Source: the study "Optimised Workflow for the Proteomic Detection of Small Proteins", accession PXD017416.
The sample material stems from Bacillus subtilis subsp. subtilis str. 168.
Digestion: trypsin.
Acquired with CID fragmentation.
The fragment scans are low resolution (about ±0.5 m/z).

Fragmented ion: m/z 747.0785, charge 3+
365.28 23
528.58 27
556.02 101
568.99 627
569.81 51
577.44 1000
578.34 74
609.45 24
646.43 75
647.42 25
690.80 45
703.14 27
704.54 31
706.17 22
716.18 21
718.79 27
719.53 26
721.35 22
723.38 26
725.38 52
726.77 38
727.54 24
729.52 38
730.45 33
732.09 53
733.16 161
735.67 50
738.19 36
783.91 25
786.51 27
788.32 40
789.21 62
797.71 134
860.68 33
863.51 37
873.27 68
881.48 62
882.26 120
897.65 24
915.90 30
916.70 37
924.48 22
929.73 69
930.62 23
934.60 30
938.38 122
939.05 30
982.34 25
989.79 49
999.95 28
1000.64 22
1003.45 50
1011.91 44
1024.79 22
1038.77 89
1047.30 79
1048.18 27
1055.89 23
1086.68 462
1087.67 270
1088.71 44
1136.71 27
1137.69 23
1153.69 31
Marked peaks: 577.44 [b11^2], 1086.68 [y10], 1087.67 [y10 M+1], 797.71 [b15^2], 938.38 [b18^2], 1038.77 [b10], 646.43 [y6], 989.79 [y9], 860.68 [y8], 1153.69 [b11], 647.42 [y6 M+1], 365.28 [y3]
Ranking:
* (carb)-GREVVRALGGDPETLPAIFAK, probability 0.70
* anything else, probability 0.30
Precursor neutral mass: 2238.214 Da